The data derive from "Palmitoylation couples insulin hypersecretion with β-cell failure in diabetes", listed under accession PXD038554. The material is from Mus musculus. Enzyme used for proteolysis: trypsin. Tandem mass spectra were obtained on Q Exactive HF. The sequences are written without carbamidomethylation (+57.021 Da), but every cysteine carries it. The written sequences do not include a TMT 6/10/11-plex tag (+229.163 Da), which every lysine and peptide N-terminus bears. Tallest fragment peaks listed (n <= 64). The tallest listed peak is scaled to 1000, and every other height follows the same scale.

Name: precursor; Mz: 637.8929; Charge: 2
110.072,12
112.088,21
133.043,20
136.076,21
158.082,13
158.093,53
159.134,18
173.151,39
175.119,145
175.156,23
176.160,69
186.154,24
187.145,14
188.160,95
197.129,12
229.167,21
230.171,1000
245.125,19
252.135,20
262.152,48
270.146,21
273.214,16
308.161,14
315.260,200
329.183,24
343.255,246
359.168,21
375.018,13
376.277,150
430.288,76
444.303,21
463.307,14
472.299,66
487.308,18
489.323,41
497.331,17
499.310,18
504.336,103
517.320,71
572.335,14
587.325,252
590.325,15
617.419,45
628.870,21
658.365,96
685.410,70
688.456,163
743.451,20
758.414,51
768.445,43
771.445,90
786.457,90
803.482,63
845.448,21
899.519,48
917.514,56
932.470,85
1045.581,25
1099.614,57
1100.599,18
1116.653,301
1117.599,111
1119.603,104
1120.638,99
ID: LEDALQK
Probability correct: 99%
Elemental formula: C51[13C]8H101N11[15N]2O17; Monoisotopic mass: 1273.7647 Da; Precursor error: +5.1 ppm; Precursor neutral mass: 1273.771 Da; Termini: one end was not made by the enzyme; Order taken from the database: none
Peak annotations:
y1	376.277
y2	504.336
y3	617.419
y4	688.456
y5	803.482
b1	343.255
b2	472.299
b3	587.325
b4	658.365
b5	771.445
y2-NH3	487.308
y5-NH3	786.457
a1	315.260
a2	444.303
a5	743.451
tag ion	230.171